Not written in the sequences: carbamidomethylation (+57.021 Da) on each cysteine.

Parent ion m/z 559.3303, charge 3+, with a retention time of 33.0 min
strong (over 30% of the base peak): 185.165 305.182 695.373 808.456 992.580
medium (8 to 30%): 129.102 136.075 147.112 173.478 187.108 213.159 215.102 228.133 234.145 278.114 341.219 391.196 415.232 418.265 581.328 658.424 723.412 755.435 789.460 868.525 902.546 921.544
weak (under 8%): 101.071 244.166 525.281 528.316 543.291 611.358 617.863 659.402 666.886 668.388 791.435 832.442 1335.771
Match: LVQTK(gg)AILNYIASK, probability 99%
Modifications: a diglycine remnant of ubiquitin on K5
Share of listed intensity explained: 84%
Backbone bonds with an ion: 12 of 13
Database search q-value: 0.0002
Protein's organism: Mus musculus
Order not shown by the fragments: L1-V2
Fragment assignments:
a2 185.165
y7 808.456
y6 695.373
y3 305.182
y9 992.580
y8 921.544
y5 581.328
y2 234.145
b2 213.159
y4 418.265
y12-H2O(2+) 723.412
LNY internal 391.196
VQ internal 228.133
b6 755.435
imm. Y 136.075
TK(gg)A internal 415.232
NY internal 278.114
y1 147.112
y1-H2O 129.102
b7 868.525
b3 341.219
y11 1335.771
y11(2+) 668.388
imm. Q 101.071
y7-NH3 791.435
TK(gg)AI internal 528.316
y10(2+) 617.863
QTK(gg)A internal 543.291

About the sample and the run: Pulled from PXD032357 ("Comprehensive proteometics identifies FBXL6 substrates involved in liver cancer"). The sample originates from Mus musculus. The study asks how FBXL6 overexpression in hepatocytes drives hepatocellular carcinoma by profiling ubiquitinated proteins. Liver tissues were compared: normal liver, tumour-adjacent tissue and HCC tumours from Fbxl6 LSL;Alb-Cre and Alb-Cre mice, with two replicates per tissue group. Conditions of this sample: material: liver tissue; health: hepatocellular carcinoma. The proteins underwent trypsin digestion. Run on Orbitrap Fusion, fragmented with HCD.